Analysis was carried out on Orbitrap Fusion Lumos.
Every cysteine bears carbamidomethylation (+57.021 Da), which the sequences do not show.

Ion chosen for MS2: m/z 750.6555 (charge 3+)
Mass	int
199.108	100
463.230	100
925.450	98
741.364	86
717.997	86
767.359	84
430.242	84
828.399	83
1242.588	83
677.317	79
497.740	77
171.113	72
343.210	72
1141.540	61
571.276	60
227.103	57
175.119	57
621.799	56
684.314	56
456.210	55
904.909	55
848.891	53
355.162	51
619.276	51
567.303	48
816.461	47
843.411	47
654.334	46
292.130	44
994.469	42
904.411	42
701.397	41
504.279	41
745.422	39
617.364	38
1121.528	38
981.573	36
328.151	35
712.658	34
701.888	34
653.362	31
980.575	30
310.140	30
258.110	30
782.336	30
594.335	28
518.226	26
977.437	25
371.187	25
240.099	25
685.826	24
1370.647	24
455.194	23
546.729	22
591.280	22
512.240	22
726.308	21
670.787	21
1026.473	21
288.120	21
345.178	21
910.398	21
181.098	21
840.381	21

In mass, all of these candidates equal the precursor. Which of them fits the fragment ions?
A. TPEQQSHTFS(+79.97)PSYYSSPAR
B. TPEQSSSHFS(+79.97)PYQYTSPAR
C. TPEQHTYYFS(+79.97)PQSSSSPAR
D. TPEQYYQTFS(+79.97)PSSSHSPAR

D, i.e. TPEQYYQTFS(+79.97)PSSSHSPAR.

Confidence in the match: 98%
Peak assignments: 199.108 is b2, 463.230 is y9++, 925.450 is y9, 741.364 is y7, 717.997 is precursor-H3PO4+++, 767.359 is y14-H3PO4++, 430.242 is y4, 828.399 is y8, 1242.588 is y12-H3PO4, 497.740 is y10-H3PO4++, 171.113 is a2, 343.210 is y3, 1141.540 is y11-H3PO4, 571.276 is y11-H3PO4++, 227.103 is internal PE, 175.119 is y1, 621.799 is y12-H3PO4++, 456.210 is b4, 848.891 is y15-H3PO4++, 355.162 is internal PEQ, 619.276 is b5, 567.303 is y5, 654.334 is y6, 292.130 is internal QY, 994.469 is y10-H3PO4, 328.151 is b3, 310.140 is b3-H2O, 258.110 is internal EQ, 782.336 is b6, 518.226 is internal PEQY, 977.437 is y17-H3PO4++, 371.187 is y7++, 240.099 is internal EQ-H2O, 685.826 is y13-H3PO4++, 1370.647 is y13-H3PO4, 455.194 is internal QYY, 546.729 is y10++, 591.280 is a5, 726.308 is y13-NH3++, 670.787 is y12++, 910.398 is b7, 181.098 is b2-H2O